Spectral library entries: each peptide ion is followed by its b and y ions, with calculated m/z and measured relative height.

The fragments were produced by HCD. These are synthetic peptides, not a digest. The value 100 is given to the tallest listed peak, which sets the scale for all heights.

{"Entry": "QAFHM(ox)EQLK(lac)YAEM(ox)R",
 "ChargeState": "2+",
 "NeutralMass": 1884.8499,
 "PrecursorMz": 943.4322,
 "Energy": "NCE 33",
 "mass_to_charge": [175.119,885.413,322.154,1255.599,347.171,484.230,522.234,200.103,685.297,1402.634,1126.556,770.350,998.498,451.197],
 "i": [100,68,52,48,46,44,41,39,37,34,33,31,24,23],
 "ann": ["y1","y6","y2","y9","b3","b4","y4","b2","y5","y10","y8","y11^2","y7","y3"]}

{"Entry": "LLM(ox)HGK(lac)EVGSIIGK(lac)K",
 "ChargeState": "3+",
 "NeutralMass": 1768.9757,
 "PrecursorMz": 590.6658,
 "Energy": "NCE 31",
 "mass_to_charge": [517.334,774.472,404.250,147.113,897.450,449.229,630.419,717.451,227.175,347.229,527.273,768.407,384.707,772.411,873.540,498.763,996.518,511.270,1140.572,259.171,374.211,712.384,1053.540,1002.583,315.713,568.291,828.953,570.790,812.442,359.229,1253.656,1396.779],
 "i": [100,78,63,53,37,35,25,25,20,20,19,15,13,12,12,9,8,8,7,5,5,4,4,4,3,3,2,2,2,1,1,1],
 "ann": ["y4","y7","y3","y1","b7","b7^2","y5","y6","b2","y2","b9^2","b6","b6^2","y13^2","y8","b8^2","b8","b4","b10","y4^2","b3","b13^2","b9","y9","y5^2","b5","y14^2","b10^2","b14^2","y6^2","b11","y12"]}

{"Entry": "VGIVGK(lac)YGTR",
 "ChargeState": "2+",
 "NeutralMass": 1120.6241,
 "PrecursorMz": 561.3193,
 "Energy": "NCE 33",
 "mass_to_charge": [753.389,852.457,270.181,1022.563,175.119,496.251,696.367,157.097,333.188,965.541,426.732,511.785,348.687,377.198,369.250,276.167,474.263,846.472],
 "i": [100,68,29,25,16,16,11,7,7,7,4,3,2,2,1,1,1,1],
 "ann": ["y6","y7","b3","y9","y1","y4","y5","b2","y3","y8","y7^2","y9^2","y5^2","y6^2","b4","y2","b9^2","b8"]}

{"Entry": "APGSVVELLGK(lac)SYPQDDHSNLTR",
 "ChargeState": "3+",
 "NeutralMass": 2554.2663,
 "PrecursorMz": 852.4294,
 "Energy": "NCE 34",
 "mass_to_charge": [1182.550,591.779,727.385,1432.645,842.411,590.326,175.119,1345.613,957.438,226.119,845.395,673.310,1085.497,1689.783,412.219,866.498,753.414,313.151,169.097,901.937,503.294,511.287,640.330,276.167,1072.535,816.884,389.251,1194.095,1632.761,716.826,923.520,1023.000,479.223,364.196,543.252],
 "i": [100,45,28,24,17,14,13,13,13,12,10,10,10,9,9,8,7,6,6,6,5,5,4,4,4,4,3,3,3,2,2,2,2,2,2],
 "ann": ["y10","y10^2","y6","y12","y7","y5","y1","y11","y8","b3","y14^2","y11^2","y9","y14","b5","b9","b8","b4","b2","y15^2","y4","b6","b7","y2","y18^2","y13^2","y3","y21^2","y13","y12^2","b10","y17^2","y8^2","y6^2","y9^2"]}

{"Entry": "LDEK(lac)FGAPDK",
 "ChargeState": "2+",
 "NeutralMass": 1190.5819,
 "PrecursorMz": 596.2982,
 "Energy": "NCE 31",
 "mass_to_charge": [359.193,634.320,487.251,229.118,147.113,1078.505,963.478,262.140,834.436,430.230,358.161,558.277,523.245,244.129,417.721,762.367,833.404,417.206,539.756,1045.484],
 "i": [100,76,66,51,35,34,26,24,18,15,15,12,8,6,6,2,2,1,1,1],
 "ann": ["y3","y6","y5","b2","y1","y9","y8","y2","y7","y4","b3","b4","b9^2","y5^2","y7^2","b6","b7","b7^2","y9^2","b9"]}